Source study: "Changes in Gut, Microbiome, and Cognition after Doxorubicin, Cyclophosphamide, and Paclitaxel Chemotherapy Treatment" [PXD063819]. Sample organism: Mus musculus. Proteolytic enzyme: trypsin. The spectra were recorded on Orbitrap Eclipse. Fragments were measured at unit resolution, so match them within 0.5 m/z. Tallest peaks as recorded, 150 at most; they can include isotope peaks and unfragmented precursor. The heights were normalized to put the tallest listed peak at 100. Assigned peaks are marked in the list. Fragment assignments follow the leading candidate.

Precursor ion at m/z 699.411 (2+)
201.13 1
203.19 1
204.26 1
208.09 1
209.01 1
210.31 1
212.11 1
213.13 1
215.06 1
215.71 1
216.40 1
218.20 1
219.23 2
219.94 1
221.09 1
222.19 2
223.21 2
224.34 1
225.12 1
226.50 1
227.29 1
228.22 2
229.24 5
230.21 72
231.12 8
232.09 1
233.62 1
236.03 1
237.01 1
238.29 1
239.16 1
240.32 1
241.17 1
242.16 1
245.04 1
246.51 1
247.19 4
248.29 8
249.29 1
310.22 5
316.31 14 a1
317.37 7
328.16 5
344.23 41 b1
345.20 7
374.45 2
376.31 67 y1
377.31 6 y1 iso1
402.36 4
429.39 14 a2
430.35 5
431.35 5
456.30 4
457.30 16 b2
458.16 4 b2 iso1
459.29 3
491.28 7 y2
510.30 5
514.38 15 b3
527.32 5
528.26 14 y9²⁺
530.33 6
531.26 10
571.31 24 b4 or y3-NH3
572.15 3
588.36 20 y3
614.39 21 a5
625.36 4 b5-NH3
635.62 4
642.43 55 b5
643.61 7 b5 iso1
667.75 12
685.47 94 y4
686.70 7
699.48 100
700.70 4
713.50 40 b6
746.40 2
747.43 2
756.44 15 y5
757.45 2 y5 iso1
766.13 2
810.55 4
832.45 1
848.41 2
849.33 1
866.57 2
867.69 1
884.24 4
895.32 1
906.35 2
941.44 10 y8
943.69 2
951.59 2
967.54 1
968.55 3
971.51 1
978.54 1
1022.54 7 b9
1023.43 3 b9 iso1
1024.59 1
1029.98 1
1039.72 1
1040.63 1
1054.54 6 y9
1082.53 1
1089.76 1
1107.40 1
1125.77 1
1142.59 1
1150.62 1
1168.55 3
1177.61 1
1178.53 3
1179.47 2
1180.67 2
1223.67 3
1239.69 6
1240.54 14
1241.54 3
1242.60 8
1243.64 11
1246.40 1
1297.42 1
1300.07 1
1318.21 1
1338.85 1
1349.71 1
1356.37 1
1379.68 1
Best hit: (+229.16)-NLGGAAPPDK(+229.16)
Estimated confidence: 0.99
Theoretical neutral mass: 1396.8080 Da; Backbone bonds with an ion: 8 of 9; Source protein: N-acetylated-alpha-linked acidic dipeptidase 2 (Naalad2, Q9CZR2); Protein positions: 298-307; Protein's organism: Mus musculus; Precursor neutral mass: 1396.807 Da